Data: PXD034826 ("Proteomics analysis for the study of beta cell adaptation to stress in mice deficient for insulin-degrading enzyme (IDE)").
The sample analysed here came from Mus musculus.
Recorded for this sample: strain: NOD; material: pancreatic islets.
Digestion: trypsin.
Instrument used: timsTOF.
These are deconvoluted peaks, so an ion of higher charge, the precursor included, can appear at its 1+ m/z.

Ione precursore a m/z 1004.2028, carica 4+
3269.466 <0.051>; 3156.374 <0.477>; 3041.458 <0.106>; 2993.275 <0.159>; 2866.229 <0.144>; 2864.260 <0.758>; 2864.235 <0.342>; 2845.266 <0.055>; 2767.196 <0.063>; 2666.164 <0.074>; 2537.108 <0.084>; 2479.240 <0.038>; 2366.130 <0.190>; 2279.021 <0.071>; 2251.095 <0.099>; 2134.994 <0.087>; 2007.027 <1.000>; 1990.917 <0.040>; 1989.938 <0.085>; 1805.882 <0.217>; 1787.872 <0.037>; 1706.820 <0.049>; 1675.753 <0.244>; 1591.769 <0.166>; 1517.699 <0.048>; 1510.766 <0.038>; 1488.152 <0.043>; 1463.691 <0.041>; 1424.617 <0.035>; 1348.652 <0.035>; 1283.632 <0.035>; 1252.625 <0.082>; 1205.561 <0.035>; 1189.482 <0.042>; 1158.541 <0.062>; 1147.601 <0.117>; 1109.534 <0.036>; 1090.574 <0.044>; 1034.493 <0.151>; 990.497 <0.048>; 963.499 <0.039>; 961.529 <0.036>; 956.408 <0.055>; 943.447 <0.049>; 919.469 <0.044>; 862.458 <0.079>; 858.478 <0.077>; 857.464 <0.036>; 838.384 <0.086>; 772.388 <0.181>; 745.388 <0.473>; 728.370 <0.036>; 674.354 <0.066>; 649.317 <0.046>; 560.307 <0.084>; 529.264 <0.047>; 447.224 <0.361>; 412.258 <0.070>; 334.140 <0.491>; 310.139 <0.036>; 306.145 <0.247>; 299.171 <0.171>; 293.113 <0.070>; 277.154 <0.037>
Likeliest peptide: [Carbamidomethyl]-FEIINAIYEPTEEEC[Carbamidomethyl]EWKPDEEDEVSEELKEK (75%)
Observed mass: 4012.782 Da
Marked peaks: b2 334.140; y25 3156.374; b6 745.388; b3 447.224; y23 2864.235; a2 306.145; y14 1675.753; int. INA 299.171; y24 2993.275; y14 2+ 838.384; y16 1989.938; b4 560.307; y20 2537.108; y7 862.458; b7 858.478; y21 2666.164; y18 2279.021; int. YE 293.113; int. IINA 412.258; b5 674.354; y22 2767.196; y26 3269.466; y9 1090.574; y24-H2O 2+ 1488.152; y12 1463.691; int. IY 277.154; b6-NH3 728.370; y8 961.529; b11 1348.652